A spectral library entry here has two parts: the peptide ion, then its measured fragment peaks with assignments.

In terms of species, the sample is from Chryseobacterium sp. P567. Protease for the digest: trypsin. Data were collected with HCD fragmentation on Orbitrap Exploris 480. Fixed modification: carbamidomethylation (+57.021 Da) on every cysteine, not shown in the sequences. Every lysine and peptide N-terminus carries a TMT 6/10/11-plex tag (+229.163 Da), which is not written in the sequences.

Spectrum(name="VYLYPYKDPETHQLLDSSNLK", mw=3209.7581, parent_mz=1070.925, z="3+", mz=[110.071, 119.030, 202.077, 230.170, 248.181, 273.101, 301.096, 301.245, 329.238, 376.275, 463.308, 489.360, 492.301, 577.391, 603.403, 605.385, 690.436, 733.406, 750.928, 768.448, 777.464, 855.963, 863.978, 892.492, 969.032, 983.026, 1005.574, 1047.061, 1065.255, 1118.658, 1172.624, 1222.165, 1223.153, 1246.723, 1303.691, 1383.774, 1441.770, 1500.847, 1527.325, 1710.918], abundance=[6, 6, 100, 39, 7, 5, 7, 10, 23, 23, 6, 6, 19, 7, 5, 27, 6, 12, 46, 28, 24, 8, 5, 13, 6, 7, 15, 9, 12, 17, 7, 15, 5, 6, 7, 5, 6, 16, 7, 15], ann=["imm H", "", "", "whole tag", "", "", "", "a1", "b1", "y1", "", "y2", "b2", "a3", "y3", "b3", "y4", "int(PYKD)", "b8++", "b4", "y5", "y13++", "b10++", "y6", "", "b12++", "y7", "b13++", "precursor-NH3+++", "y8", "", "y17++", "", "y9", "y18++", "y10", "y20++", "b8", "", "y13"])
Estimated probability: 99%

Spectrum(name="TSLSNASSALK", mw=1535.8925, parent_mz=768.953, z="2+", mz=[173.149, 175.156, 202.077, 230.170, 303.223, 331.218, 332.124, 376.276, 403.161, 418.250, 489.359, 503.339, 531.334, 560.397, 618.365, 647.428, 731.413, 734.460, 746.941, 753.948, 759.948, 775.450, 803.444, 805.496, 890.478, 919.539, 977.509, 1004.509, 1006.571, 1048.546, 1119.655, 1161.629, 1206.688, 1307.735, 1362.758, 1363.762, 1364.763, 1379.773, 1380.773, 1381.781], abundance=[13, 10, 27, 100, 15, 36, 15, 78, 11, 43, 31, 21, 34, 22, 28, 27, 47, 41, 16, 12, 58, 11, 32, 27, 23, 27, 23, 15, 52, 35, 16, 32, 37, 27, 9, 12, 16, 42, 77, 88], ann=["", "", "", "whole tag", "a1", "b1", "", "y1", "", "b2", "y2", "a3", "b3", "y3", "b4", "y4", "", "y5", "", "", "precursor-H2O++", "a6", "b6", "y6", "b7", "y7", "b8", "", "y8", "b9", "y9", "b10", "y10", "", "", "", "", "", "", ""])
Estimated probability: 99%